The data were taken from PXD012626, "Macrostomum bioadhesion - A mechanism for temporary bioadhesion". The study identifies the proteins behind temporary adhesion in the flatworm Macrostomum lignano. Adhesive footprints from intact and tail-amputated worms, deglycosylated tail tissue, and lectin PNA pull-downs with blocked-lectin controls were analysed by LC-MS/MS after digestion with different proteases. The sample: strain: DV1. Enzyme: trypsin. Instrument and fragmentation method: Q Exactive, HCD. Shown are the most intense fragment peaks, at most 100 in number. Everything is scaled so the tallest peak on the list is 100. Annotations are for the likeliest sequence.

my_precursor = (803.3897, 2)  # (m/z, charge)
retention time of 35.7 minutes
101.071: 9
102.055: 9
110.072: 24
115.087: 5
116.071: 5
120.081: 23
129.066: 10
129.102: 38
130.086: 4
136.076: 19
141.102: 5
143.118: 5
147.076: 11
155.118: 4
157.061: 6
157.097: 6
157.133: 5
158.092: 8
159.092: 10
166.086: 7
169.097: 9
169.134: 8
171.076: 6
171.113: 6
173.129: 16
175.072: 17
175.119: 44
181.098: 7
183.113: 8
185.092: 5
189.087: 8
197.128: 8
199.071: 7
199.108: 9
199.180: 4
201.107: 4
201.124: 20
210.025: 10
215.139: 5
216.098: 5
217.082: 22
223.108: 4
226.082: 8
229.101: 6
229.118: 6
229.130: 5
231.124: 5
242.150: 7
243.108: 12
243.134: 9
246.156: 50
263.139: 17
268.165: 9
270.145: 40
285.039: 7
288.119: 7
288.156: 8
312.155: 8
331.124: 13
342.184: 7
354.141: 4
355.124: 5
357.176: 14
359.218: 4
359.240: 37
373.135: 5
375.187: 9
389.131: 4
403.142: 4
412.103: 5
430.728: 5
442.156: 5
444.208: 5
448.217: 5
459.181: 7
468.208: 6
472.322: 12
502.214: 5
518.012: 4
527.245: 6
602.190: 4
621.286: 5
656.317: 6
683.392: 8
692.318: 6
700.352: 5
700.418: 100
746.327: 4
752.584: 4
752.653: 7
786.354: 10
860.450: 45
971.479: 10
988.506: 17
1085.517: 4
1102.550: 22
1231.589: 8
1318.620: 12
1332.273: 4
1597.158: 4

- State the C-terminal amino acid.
  Arginine (R).

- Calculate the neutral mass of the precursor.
  1604.765 Da, i.e. (m/z − 1.00728) × 2.

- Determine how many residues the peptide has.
  14 residues long.

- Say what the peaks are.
  175.119 [y1 +R], 246.156 [y2 +A], 359.240 [y3 +L], 472.322 [y4 +L], 700.418 [y6 +PM], 860.450 [y7 +C[Carbamidomethyl]], 430.728 [y7 2+], 988.506 [y8 +Q], 1102.550 [y9 +N], 1231.589 [y10 +E], 1318.620 [y11 +S], 175.072 [b2 +SS], 288.156 [b3 +I], 375.187 [b4 +S], 746.327 [b7 +ENQ], 158.092 [y1-NH3], 229.130 [y2-NH3], 683.392 [y6-NH3], 971.479 [y8-NH3], 1085.517 [y9-NH3], 157.061 [b2-H2O], 270.145 [b3-H2O], 357.176 [b4-H2O], 147.076 [a2], 173.129 [internal-SI-CO], 183.113 [internal-SI-H2O], 189.087 [internal-SE-CO], 199.071 [internal-SE-H2O], 201.107 [internal-PM-CO], 201.124 [internal-SI], 217.082 [internal-SE], 229.101 [internal-PM], 243.108 [internal-NQ], 331.124 [internal-SEN], 342.184 [internal-PML], 389.131 [internal-C[Carbamidomethyl]PM], 403.142 [internal-NQC[Carbamidomethyl]], 444.208 [internal-ISEN], 459.181 [internal-SENQ], 502.214 [internal-C[Carbamidomethyl]PML], 101.071 [immonium Q], 102.055 [immonium E]

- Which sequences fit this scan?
  SSISENQC[Carbamidomethyl]PMLLAR
Match confidence: confident

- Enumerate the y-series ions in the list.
  y1, y2, y3, y4, y6, y7, y8, y9, y10 and y11.

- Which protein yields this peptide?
  VWFD domain-containing protein (A0A1I8H5S9), residues 1816 to 1829 (not unique: other genes encoding it, 3).

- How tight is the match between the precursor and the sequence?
  Calculated m/z: 803.3898; error: -0.1 ppm.

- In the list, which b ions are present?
  b2, b3, b4 and b7.